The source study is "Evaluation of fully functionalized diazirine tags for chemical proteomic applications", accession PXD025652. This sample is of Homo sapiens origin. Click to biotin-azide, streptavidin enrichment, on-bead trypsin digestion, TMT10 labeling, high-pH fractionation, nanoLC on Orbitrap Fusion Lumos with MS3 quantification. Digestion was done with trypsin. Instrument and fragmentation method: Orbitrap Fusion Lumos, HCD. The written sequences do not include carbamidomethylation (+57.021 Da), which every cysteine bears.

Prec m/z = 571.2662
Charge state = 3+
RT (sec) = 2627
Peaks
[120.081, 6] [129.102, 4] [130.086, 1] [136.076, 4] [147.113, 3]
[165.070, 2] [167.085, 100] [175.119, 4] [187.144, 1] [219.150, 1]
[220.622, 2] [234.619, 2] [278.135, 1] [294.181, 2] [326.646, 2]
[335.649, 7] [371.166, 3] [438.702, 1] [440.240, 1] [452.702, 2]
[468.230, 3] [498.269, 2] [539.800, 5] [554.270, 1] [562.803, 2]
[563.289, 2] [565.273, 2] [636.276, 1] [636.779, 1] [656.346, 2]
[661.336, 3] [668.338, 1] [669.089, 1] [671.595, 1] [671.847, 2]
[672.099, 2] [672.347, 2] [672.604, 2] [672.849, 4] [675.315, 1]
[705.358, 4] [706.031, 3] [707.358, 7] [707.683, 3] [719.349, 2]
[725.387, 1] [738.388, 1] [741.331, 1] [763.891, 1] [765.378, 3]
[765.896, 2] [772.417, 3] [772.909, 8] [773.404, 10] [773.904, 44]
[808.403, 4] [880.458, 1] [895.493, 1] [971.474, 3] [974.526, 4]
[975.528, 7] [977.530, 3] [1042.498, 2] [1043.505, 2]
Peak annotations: 147.113 -> y1 +K, 294.181 -> y2 +F, 498.269 -> y4 +GF, 661.336 -> y5 +Y, 808.403 -> y6 +F, 971.474 -> y7 +Y, 1042.498 -> y8 +A, 468.230 -> b4, 234.619 -> b4++, 278.135 -> b5++ +S, 335.649 -> b6++ +N[+0.9840], 741.331 -> b7 +A, 371.166 -> b7++, 452.702 -> b8++ +Y, 636.276 -> b11++ +FYG, 129.102 -> y1-H2O, 130.086 -> y1-NH3, 326.646 -> b6-H2O++, 440.240 -> a4, 120.081 -> F immonium, 136.076 -> Y immonium, 636.779 -> b11++ isotope, 1043.505 -> y8 isotope
Leading candidate: RSSHSN[+0.9840]AYFYGFFK
Reliability: confident
Mods: deamidation on N6
Monoisotopic mass: 1710.7791 Da
Precursor error: -1.3 ppm
Intensity explained: 20%
Bond coverage: 10 of 13
Protein match: CAAX prenyl protease 1 homolog (ZMPSTE24, O75844)
Location: 260-273
Neutral mass: 1710.777 Da
Order not fixed by the main ion series: R1-H4